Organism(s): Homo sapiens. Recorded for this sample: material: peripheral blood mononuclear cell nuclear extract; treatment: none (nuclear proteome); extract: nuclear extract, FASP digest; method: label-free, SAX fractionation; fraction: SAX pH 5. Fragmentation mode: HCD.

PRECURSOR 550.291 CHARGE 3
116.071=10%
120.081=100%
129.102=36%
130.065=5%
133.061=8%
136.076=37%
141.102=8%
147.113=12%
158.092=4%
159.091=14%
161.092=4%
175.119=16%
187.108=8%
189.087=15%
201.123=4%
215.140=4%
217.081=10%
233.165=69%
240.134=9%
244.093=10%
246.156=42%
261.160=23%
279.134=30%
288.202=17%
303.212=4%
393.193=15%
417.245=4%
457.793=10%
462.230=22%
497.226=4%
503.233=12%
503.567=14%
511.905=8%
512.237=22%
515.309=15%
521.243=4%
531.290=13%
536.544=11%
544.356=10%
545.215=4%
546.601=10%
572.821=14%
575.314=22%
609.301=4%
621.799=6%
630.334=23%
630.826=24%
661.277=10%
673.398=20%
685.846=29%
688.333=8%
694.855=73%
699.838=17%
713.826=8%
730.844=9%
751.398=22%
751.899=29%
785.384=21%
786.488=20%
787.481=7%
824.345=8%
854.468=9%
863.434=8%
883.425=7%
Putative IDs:
#1 FLEDDDKLEQIRK (99%)
PTMs: none
Formula: C72H117N19O25
Monoisotopic mass: 1647.8468 Da
Matched intensity: 47%
Backbone bonds with an ion: 11 of 12
Protein: Tryptophan--tRNA ligase, cytoplasmic (WARS1, P23381)
Species: Homo sapiens
Precursor neutral mass: 1647.851 Da
Fragment ions: y1 at 147.113, y2 at 303.212, y4 at 544.356, y5 at 673.398, y6 at 786.488, y7++ at 457.793, y8++ at 515.309, y9++ at 572.821, y10++ at 630.334, y11++ at 694.855, y12++ at 751.398, b2 at 261.160, y1-H2O at 129.102, y11-H2O++ at 685.846, a2 at 233.165, Imm-F at 120.081, y12++ isotope at 751.899